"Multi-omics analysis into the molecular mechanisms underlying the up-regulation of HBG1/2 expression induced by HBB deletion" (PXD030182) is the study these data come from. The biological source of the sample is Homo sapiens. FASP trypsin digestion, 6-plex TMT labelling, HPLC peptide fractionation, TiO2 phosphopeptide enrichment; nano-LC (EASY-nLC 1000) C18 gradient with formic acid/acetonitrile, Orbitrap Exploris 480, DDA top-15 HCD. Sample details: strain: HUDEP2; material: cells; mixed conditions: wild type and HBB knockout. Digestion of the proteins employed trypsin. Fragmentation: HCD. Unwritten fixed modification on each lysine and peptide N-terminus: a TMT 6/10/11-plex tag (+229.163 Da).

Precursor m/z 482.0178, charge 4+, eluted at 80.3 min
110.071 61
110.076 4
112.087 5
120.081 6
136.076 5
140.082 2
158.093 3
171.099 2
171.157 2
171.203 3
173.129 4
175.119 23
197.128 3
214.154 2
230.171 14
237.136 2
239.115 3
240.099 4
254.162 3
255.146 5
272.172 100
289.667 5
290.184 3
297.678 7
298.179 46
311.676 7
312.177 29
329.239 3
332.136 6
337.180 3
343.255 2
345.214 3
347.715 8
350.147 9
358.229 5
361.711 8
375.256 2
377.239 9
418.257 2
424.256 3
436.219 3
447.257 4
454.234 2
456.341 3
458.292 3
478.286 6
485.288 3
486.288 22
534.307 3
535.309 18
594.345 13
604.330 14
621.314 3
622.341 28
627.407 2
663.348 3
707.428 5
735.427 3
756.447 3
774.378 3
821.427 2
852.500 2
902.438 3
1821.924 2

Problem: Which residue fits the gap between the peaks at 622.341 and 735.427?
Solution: The gap equals 113.086 and corresponds to leucine or isoleucine (L/I), which has a residue mass of 113.084.

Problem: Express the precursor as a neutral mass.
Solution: Applying (m/z − 1.00728) × 4 yields 1924.042 Da.

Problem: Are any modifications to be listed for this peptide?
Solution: None.

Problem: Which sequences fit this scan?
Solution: FTGSLQQLTVHPDPR
Estimated probability: 99%
Competing matches: nothing close

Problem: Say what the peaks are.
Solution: 110.07 immonium H, 112.09 immonium R-NH3, 120.08 immonium F, 158.09 y1-NH3, 175.12 y1, 230.17 tag ion, 237.14 int VH, 254.16 y2-H2O, 255.15 y2-NH3, 272.17 y2, 312.18 y8^3, 350.15 int HPD, 377.24 b1, 478.29 b2, 535.31 b3, 594.35 a4, 604.33 b4-H2O, 621.31 y5, 622.34 b4, 707.43 a5, 735.43 b5, 821.43 y7

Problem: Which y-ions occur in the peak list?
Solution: y1, y2, y5, y7 and y8.

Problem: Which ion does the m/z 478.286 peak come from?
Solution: That's b2 at m/z 478.286, in other words the first 2 residues (FT), charge 1+.

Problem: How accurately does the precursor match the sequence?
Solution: Computed m/z 482.0165, giving +2.7 ppm error.

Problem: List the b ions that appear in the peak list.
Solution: b1, b2, b3, b4 and b5.